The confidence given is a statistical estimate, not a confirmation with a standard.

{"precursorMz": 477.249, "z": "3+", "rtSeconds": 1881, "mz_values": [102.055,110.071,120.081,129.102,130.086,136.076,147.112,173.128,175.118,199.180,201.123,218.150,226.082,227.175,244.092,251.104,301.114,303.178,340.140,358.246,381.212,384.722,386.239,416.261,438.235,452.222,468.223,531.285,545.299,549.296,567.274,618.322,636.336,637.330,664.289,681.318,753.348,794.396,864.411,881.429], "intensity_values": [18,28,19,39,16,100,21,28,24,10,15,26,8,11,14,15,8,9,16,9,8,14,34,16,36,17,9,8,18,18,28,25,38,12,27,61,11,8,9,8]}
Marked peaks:
mz,ion
147.112,y1
218.150,y2
381.212,y3
438.235,y4
567.274,y5
681.318,y6
794.396,y7
881.429,y8
386.239,b4
549.296,b5
636.336,b6
129.102,y1-H2O
130.086,y1-NH3
201.123,y2-NH3
664.289,y6-NH3
864.411,y8-NH3
531.285,b5-H2O
618.322,b6-H2O
358.246,a4
226.082,int(NE-H2O)
244.092,int(NE)
301.114,int(NEG)
102.055,E immonium
136.076,Y immonium
Sequence: KGSIYSLNEGYAK
Estimated confidence: very high
Modified residues: none; Formula: C64H100N16O21; Monoisotopic mass: 1428.7249 Da; Intensity explained: 69%; Bonds covered: 9 of 12; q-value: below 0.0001; Neutral mass: 1428.725 Da

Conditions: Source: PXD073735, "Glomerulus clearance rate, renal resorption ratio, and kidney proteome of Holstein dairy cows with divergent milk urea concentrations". The sample material stems from Bos taurus. Recorded for this sample: strain: German Holstein; material: kidney cortex and medulla; medium: total mixed ration, 15% crude protein. The enzyme used for digestion was trypsin. Spectra were acquired on Q Exactive HF.